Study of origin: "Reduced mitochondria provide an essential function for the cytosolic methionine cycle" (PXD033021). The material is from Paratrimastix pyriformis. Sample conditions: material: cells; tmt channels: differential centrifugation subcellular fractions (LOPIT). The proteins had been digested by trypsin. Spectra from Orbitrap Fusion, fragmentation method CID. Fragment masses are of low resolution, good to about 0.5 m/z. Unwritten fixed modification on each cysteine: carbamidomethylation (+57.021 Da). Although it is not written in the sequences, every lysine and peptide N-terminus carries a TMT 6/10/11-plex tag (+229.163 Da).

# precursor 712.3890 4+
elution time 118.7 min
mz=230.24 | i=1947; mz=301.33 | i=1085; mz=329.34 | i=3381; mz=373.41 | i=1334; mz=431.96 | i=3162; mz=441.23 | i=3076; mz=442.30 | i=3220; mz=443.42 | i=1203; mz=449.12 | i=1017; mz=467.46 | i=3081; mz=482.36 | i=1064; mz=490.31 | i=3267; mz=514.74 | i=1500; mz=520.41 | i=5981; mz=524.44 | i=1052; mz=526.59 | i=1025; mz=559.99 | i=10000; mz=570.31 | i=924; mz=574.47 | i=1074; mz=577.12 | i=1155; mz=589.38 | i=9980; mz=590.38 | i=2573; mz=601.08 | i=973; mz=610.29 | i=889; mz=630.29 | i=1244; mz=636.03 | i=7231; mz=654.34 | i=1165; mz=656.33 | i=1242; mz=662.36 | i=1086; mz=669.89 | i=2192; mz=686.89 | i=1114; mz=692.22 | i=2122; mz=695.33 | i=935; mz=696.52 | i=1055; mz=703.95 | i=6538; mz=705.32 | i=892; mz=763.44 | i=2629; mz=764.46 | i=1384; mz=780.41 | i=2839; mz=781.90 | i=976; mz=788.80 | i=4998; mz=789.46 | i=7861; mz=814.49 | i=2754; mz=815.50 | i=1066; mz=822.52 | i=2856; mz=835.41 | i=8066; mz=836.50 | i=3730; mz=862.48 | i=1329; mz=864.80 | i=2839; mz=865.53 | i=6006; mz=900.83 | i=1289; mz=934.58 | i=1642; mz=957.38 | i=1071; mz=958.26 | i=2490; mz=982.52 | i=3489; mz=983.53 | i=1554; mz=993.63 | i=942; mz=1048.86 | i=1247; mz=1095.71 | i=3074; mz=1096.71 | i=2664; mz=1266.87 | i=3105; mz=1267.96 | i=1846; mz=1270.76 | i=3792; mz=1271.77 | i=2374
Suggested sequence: DFLSAVANATKPGM[Oxidation]M[Oxidation]PAATPLPR
Estimated confidence: 98%
Not ruled out: none in contention
Modified residues: oxidation on M14 and oxidation on M15
Precursor mass error: +1.2 ppm
Intensity explained: 23%
Protein match: dihydropyrimidine dehydrogenase (NADP(+)) (PAPYR_2780, A0ABQ8UP25)
Protein positions: 302-324
Residues whose order the peaks leave open: D1-S4, A9-T10, P12-M15, P16-A17, A18-T19, P20-R23
Fragment matches: y4 at 482.36, y6 at 654.34, y8 at 822.52, y12 at 1270.76, y12(2+) at 636.03, y13(2+) at 814.49, y15(2+) at 900.83, y16(2+) at 957.38, b4 at 692.22, b5 at 763.44, b6 at 862.48, b11(2+) at 789.46, b5 13C at 764.46, y12 13C at 1271.77